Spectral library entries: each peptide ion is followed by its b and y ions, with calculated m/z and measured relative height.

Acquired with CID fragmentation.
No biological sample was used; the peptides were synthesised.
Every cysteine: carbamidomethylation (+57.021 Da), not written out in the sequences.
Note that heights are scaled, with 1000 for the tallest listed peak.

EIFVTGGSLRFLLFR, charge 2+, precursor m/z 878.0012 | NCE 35
-----
- {1580.884, 299} b14
- {1512.869, 28} y13
- {1433.815, 151} b13
- {1365.800, 26} y12
- {1320.731, 102} b12
- {1266.732, 62} y11
- {1207.647, 142} b11
- {1165.684, 41} y10
- {1108.663, 37} y9
- {1060.579, 157} b10
- {1051.641, 23} y8
- {964.609, 33} y7
- {904.477, 12} b9
- {851.525, 114} y6
- {813.480, 1000} y14^2
- {791.393, 106} b8
- {790.945, 37} b14^2
- {756.938, 114} y13^2
- {717.411, 31} b13^2
- {704.361, 34} b7
- {695.424, 277} y5
- {683.404, 104} y12^2
- {660.869, 628} b12^2
- {604.327, 33} b11^2
- {590.318, 35} b5
- {583.346, 69} y10^2
- {554.835, 39} y9^2
- {548.355, 92} y4
- {530.793, 58} b10^2
- {526.324, 18} y8^2
- {489.271, 41} b4
- {435.271, 91} y3
- {390.202, 120} b3
- {322.187, 77} y2
-----

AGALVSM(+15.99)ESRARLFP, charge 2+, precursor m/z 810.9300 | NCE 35
-----
- {1505.789, 22} b14
- {1492.794, 1} y13
- {1421.757, 2} y12
- {1358.721, 2} b13
- {1308.673, 10} y11
- {1245.637, 12} b12
- {1209.604, 29} y10
- {1122.572, 10} y9
- {1089.536, 47} b11
- {1018.499, 134} b10
- {975.537, 59} y8
- {862.398, 20} b9
- {846.494, 512} y7
- {775.411, 76} y14^2
- {775.365, 76} b8
- {759.462, 70} y6
- {753.398, 1000} b14^2
- {746.901, 118} y13^2
- {711.382, 122} y12^2
- {679.864, 198} b13^2
- {654.840, 28} y11^2
- {646.323, 32} b7
- {623.322, 600} b12^2
- {605.306, 43} y10^2
- {603.361, 258} y5
- {561.790, 20} y9^2
- {545.271, 25} b11^2
- {532.324, 83} y4
- {509.753, 39} b10^2
- {499.287, 42} b6
- {488.272, 50} y8^2
- {423.751, 165} y7^2
- {412.255, 133} b5
- {376.223, 13} y3
- {313.187, 145} b4
- {263.139, 51} y2
-----

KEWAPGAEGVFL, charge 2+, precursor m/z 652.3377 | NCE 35
-----
- {1175.573, 2} y11
- {1172.573, 37} b11
- {1046.531, 22} y10
- {1025.505, 768} b10
- {926.437, 39} b9
- {869.415, 100} b8
- {860.451, 227} y9
- {789.414, 938} y8
- {740.373, 118} b7
- {692.361, 17} y7
- {669.336, 12} b6
- {635.340, 15} y6
- {612.314, 28} b5
- {586.790, 650} b11^2
- {564.303, 113} y5
- {515.261, 1000} b4
- {513.256, 137} b10^2
- {463.722, 12} b9^2
- {444.224, 175} b3
- {435.260, 24} y4
- {435.211, 24} b8^2
- {378.239, 6} y3
- {279.170, 442} y2
- {258.145, 62} b2
-----

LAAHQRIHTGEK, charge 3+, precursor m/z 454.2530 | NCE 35
-----
- {927.527, 4} b8
- {790.468, 17} b7
- {684.367, 10} y6
- {677.384, 5} b6
- {624.334, 496} y11^2
- {607.823, 481} b11^2
- {588.815, 1000} y10^2
- {571.283, 139} y5
- {553.297, 332} y9^2
- {543.302, 80} b10^2
- {521.283, 31} b5
- {514.791, 127} b9^2
- {484.767, 301} y8^2
- {464.267, 44} b8^2
- {434.225, 253} y4
- {420.738, 105} y7^2
- {395.738, 73} b7^2
- {393.224, 537} b4
- {342.687, 20} y6^2
- {339.196, 45} b6^2
- {333.177, 22} y3
- {286.145, 8} y5^2
- {276.155, 25} y2
- {261.145, 10} b5^2
- {256.166, 50} b3
- {197.116, 7} b4^2
- {185.128, 111} b2
- {167.092, 2} y3^2
- {147.113, 26} y1
-----

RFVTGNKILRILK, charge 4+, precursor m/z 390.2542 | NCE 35
-----
- {997.688, 1} y8
- {916.536, 1} b8
- {883.645, 7} y7
- {803.452, 50} b7
- {755.550, 148} y6
- {706.448, 7} b12^2
- {701.451, 53} y12^2
- {675.357, 171} b6
- {649.906, 293} b11^2
- {642.466, 227} y5
- {627.916, 167} y11^2
- {593.364, 155} b10^2
- {578.382, 694} y10^2
- {561.314, 491} b5
- {527.858, 922} y9^2
- {515.314, 182} b9^2
- {504.293, 244} b4
- {499.348, 495} y8^2
- {458.772, 160} b8^2
- {442.326, 356} y7^2
- {433.607, 569} b11^3
- {418.947, 139} y11^3
- {403.245, 1000} b3
- {402.230, 46} b7^2
- {395.912, 341} b10^3
- {385.924, 1} y10^3
- {378.279, 590} y6^2
- {373.281, 107} y3
- {338.182, 34} b6^2
- {333.234, 257} y8^3
- {321.737, 263} y5^2
- {306.184, 20} b8^3
- {304.177, 708} b2
- {295.220, 50} y7^3
- {281.161, 11} b5^2
- {268.489, 4} b7^3
- {265.195, 44} y4^2
- {260.197, 53} y2
- {214.827, 7} y5^3
- {202.126, 6} b3^2
- {187.144, 9} y3^2
- {177.132, 1} y4^3
- {152.592, 4} b2^2
- {147.113, 166} y1
-----

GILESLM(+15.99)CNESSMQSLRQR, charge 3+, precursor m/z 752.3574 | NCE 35
-----
- {1683.702, 14} b15
- {1335.643, 7} y11
- {1250.539, 11} b11
- {1221.600, 48} y10
- {1163.507, 19} b10
- {1099.522, 9} y18^2
- {1092.558, 62} y9
- {1042.980, 536} y17^2
- {1040.977, 194} b18^2
- {1034.464, 99} b9
- {1005.526, 182} y8
- {986.438, 765} y16^2
- {976.947, 186} b17^2
- {921.916, 1000} y15^2
- {920.422, 548} b8
- {918.494, 157} y7
- {878.400, 350} y14^2
- {821.858, 986} y13^2
- {787.453, 123} y6
- {760.391, 29} b7
- {748.341, 28} y12^2
- {613.356, 528} b6
- {611.304, 166} y10^2
- {572.363, 128} y4
- {546.783, 126} y9^2
- {503.267, 96} y8^2
- {500.271, 121} b5
- {459.279, 147} y3
- {413.239, 117} b4
- {394.230, 57} y6^2
- {330.201, 8} y5^2
- {303.178, 28} y2
- {284.197, 175} b3
- {230.143, 14} y3^2
-----

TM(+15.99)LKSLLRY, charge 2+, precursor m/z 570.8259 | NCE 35
-----
- {1039.597, 5} y8
- {959.571, 236} b8
- {892.561, 552} y7
- {803.470, 48} b7
- {779.477, 424} y6
- {690.385, 34} b6
- {651.382, 1000} y5
- {577.301, 19} b5
- {564.350, 160} y4
- {520.302, 150} y8^2
- {490.269, 177} b4
- {480.289, 777} b8^2
- {451.266, 134} y3
- {446.784, 163} y7^2
- {402.238, 4} b7^2
- {390.242, 115} y6^2
- {362.174, 213} b3
- {338.182, 132} y2
- {326.195, 12} y5^2
- {289.154, 1} b5^2
- {249.090, 280} b2
- {245.638, 4} b4^2
- {182.081, 85} y1
-----

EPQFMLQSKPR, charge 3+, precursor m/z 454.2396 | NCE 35
-----
- {1006.550, 1} y8
- {728.441, 94} y6
- {633.270, 3} b5
- {616.334, 131} y10^2
- {615.357, 368} y5
- {567.808, 225} y9^2
- {545.273, 7} b9^2
- {503.779, 643} y8^2
- {502.230, 4} b4
- {487.299, 13} y4
- {430.245, 842} y7^2
- {400.267, 9} y3
- {364.724, 1000} y6^2
- {308.182, 300} y5^2
- {272.172, 37} y2
- {244.153, 48} y4^2
- {227.103, 4} b2
- {200.637, 5} y3^2
- {175.119, 12} y1
-----

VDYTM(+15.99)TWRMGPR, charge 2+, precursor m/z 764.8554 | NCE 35
-----
- {1354.592, 23} b11
- {1257.539, 12} b10
- {1200.518, 16} b9
- {1069.477, 39} b8
- {1050.497, 8} y8
- {913.376, 13} b7
- {903.462, 25} y7
- {802.414, 11} y6
- {727.297, 24} b6
- {677.800, 25} b11^2
- {657.808, 1000} y10^2
- {629.273, 15} b10^2
- {626.249, 852} b5
- {616.335, 60} y5
- {576.276, 21} y9^2
- {535.242, 22} b8^2
- {479.214, 22} b4
- {460.234, 58} y4
- {452.235, 41} y7^2
- {401.711, 23} y6^2
- {378.166, 116} b3
- {329.193, 19} y3
- {272.172, 19} y2
- {215.103, 1} b2
-----

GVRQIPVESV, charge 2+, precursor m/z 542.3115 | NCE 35
-----
- {966.537, 23} b9
- {927.526, 11} y8
- {879.505, 405} b8
- {771.425, 12} y7
- {750.462, 333} b7
- {651.394, 20} b6
- {643.366, 13} y6
- {554.341, 1000} b5
- {530.282, 647} y5
- {483.772, 843} b9^2
- {464.267, 5} y8^2
- {440.256, 229} b8^2
- {433.229, 12} y4
- {375.735, 16} b7^2
- {334.161, 91} y3
- {326.200, 65} b6^2
- {313.198, 15} b3
- {277.674, 1} b5^2
- {205.118, 153} y2
- {157.097, 1} b2
-----

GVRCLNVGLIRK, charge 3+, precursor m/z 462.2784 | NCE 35
-----
- {1082.614, 1} b10
- {969.530, 8} b9
- {912.599, 1} y8
- {856.446, 36} b8
- {799.515, 86} y7
- {799.424, 86} b7
- {700.356, 261} b6
- {685.472, 130} y6
- {664.403, 6} y11^2
- {619.861, 169} b11^2
- {614.869, 52} y10^2
- {586.404, 1000} y5
- {586.313, 1000} b5
- {536.818, 20} y9^2
- {529.382, 203} y4
- {485.269, 21} b9^2
- {473.229, 18} b4
- {456.803, 20} y8^2
- {428.727, 45} b8^2
- {416.298, 262} y3
- {400.261, 202} y7^2
- {400.216, 202} b7^2
- {350.682, 126} b6^2
- {343.240, 96} y6^2
- {313.198, 18} b3
- {303.214, 34} y2
- {293.705, 210} y5^2
- {293.660, 210} b5^2
- {265.195, 42} y4^2
- {237.118, 8} b4^2
- {157.103, 11} b3^2
- {157.097, 11} b2
- {152.111, 1} y2^2
- {147.113, 26} y1
-----

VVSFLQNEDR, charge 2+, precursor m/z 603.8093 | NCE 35
-----
- {1107.543, 7} y9
- {1032.500, 43} b9
- {1008.474, 711} y8
- {921.442, 191} y7
- {917.473, 62} b8
- {788.430, 18} b7
- {774.374, 1000} y6
- {674.387, 58} b6
- {661.290, 458} y5
- {554.275, 287} y9^2
- {546.329, 152} b5
- {533.231, 246} y4
- {504.741, 435} y8^2
- {461.225, 28} y7^2
- {433.245, 67} b4
- {419.188, 52} y3
- {387.691, 142} y6^2
- {331.149, 6} y5^2
- {290.146, 74} y2
- {286.176, 75} b3
- {199.144, 132} b2
- {175.119, 22} y1
-----